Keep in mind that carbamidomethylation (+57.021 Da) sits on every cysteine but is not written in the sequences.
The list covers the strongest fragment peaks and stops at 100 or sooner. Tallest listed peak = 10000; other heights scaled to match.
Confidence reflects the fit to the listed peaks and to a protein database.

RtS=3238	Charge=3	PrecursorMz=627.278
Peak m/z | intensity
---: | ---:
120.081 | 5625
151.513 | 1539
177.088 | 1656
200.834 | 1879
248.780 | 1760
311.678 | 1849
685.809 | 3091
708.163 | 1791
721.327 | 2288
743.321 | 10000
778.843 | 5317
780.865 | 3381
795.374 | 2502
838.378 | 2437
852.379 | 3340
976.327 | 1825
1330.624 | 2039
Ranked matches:
  DWPERERSAENDAFAS - high
Mods: none | Elemental formula: C79H114N24O30 | Calculated monoisotopic mass: 1878.8133 Da | Intensity explained: 62% | Bonds covered: 4 of 15 | Protein: Protein purity of essence (LOC113494523, A0A7E5VK81) | Residues: 3396-3411 | Organism: Trichoplusia ni
Annotation: 120.081: immonium F; 177.088: y(2); 685.809: b(11)++; 743.321: b(12)++; 778.843: b(13)++; 780.865: y(14)-H2O++; 852.379: b(14)++

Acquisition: The sample derives from Trichoplusia ni. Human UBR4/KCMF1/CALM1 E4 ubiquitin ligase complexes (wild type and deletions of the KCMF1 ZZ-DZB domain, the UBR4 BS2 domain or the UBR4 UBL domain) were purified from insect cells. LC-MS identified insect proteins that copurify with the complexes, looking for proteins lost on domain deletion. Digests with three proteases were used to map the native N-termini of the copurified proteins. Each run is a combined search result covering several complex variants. Experimental condition: strain: High Five cells; material: purified recombinant human UBR4/KCMF1/CALM1 complex with copurified insect proteins; extract: HisTrap affinity and size-exclusion purification. Protease: Asp-N. Mass spectrometer: Orbitrap Exploris 480. Fragmentation method: HCD.